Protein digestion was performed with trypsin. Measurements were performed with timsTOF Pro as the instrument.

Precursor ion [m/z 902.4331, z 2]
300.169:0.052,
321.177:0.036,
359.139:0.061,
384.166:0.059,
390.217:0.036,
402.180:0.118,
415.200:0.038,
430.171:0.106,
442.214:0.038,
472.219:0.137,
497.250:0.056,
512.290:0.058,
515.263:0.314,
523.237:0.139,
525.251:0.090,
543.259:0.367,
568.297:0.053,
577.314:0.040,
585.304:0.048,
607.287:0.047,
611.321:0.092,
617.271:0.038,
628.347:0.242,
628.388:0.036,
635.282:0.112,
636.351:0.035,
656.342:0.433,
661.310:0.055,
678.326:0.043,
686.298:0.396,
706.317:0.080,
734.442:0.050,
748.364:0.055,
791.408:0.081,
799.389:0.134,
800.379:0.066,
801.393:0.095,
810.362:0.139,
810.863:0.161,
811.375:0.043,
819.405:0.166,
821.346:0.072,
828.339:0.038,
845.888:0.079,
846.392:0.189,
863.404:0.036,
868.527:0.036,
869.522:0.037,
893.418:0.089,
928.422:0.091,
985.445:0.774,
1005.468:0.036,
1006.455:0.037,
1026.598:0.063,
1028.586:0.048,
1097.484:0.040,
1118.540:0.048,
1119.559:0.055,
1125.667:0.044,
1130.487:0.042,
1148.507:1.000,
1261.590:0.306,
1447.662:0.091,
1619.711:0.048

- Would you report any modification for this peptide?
  Yes: deamidation on N3.

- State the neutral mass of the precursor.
  1802.852 Da; that is (m/z − 1.00728) times 2.

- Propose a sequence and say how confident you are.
  LAN[+0.9840]GWIYGEIYSDSSK
Est. probability: 0.95

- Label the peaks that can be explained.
  321.177: y3
523.237: y5
686.298: y6
799.389: y7
928.422: y8
985.445: y9
1148.507: y10
1261.590: y11
1447.662: y12
1619.711: y14
810.362: y14^2+
845.888: y15^2+
543.259: b5
656.342: b6
819.405: b7
1005.468: b9
1118.540: b10
1130.487: y10-18
525.251: b5-18
801.393: b7-18
515.263: a5
628.347: a6
791.408: a7
893.418: prec-18^2+
300.169: int. WI
430.171: int. AN[+0.9840]GW
472.219: int. N[+0.9840]GWI
810.863: y14^2+ iso1

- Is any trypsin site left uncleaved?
  No.

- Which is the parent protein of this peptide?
  Ryanodine receptor 2 (RYR2, Q92736), residues 2737 to 2752.

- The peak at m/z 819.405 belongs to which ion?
  The identity of the m/z 819.405 peak is b7: the first 7 residues (LANGWIY), charge 1+.